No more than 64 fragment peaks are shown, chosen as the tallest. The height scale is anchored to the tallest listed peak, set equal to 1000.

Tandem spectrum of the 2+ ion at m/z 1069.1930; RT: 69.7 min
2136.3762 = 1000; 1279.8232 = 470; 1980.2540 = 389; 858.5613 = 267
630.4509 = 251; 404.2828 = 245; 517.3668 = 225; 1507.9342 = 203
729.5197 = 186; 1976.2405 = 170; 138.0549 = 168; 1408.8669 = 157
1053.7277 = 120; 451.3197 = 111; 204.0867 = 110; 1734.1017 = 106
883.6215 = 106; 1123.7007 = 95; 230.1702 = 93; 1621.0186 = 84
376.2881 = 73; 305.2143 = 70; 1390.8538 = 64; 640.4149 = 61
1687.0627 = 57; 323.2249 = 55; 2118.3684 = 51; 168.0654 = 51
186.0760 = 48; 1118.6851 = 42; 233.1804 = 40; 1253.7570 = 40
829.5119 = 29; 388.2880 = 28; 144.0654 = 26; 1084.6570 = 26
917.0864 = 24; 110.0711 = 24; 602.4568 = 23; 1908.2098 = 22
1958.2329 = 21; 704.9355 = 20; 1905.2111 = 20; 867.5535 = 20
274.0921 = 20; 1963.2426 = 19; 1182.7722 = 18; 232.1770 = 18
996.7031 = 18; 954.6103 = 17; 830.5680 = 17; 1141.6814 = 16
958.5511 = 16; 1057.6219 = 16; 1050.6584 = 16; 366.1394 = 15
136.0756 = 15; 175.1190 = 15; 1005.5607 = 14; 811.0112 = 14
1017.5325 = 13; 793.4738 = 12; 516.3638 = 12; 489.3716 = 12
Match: (+304.21)-VLIVEPEGIK(+304.21)K(+304.21)
Estimated confidence: 99%
Modifications: a TMTpro tag on the N-terminus, a TMTpro tag on K10 and a TMTpro tag on K11 | Formula: C81[13C]21H176N16[15N]6O25 | Calculated mass: 2136.3704 Da | Explained intensity: 53% | Backbone bonds with an ion: 10 of 10 | Precursor neutral mass: 2136.371 Da
Interpreted peaks: tag ion (305.21); a(1) (376.29); b(1) (404.28); y(1) (451.32); a(2) (489.37); b(2) (517.37); a(3) (602.46); b(3) (630.45); y(6)++ (640.41); y(7)++ (704.94); b(4) (729.52); y(9)++ (811.01); internal-PEGIK(+304.21) (829.51); a(5) (830.57); b(5) (858.56); y(10)++ (867.55); y(2) (883.62); y(3) (996.70); y(4) (1053.73); b(7) (1084.66); b(8) (1141.68); y(5) (1182.77); y(6) (1279.82); y(7)-H2O (1390.85); y(7) (1408.87); y(8) (1507.93); y(9) (1621.02); b(10) (1687.06); y(10) (1734.10)

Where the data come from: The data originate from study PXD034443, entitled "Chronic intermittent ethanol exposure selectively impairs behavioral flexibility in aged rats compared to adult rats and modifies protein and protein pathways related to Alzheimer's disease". Source species: Rattus norvegicus. Recorded for this sample: material: hippocampus; time: young adult (8 weeks old at start); tmt mix: ethanol gavage and water gavage rats; fraction: 13. The digesting enzyme was trypsin. Recorded on Q Exactive HF.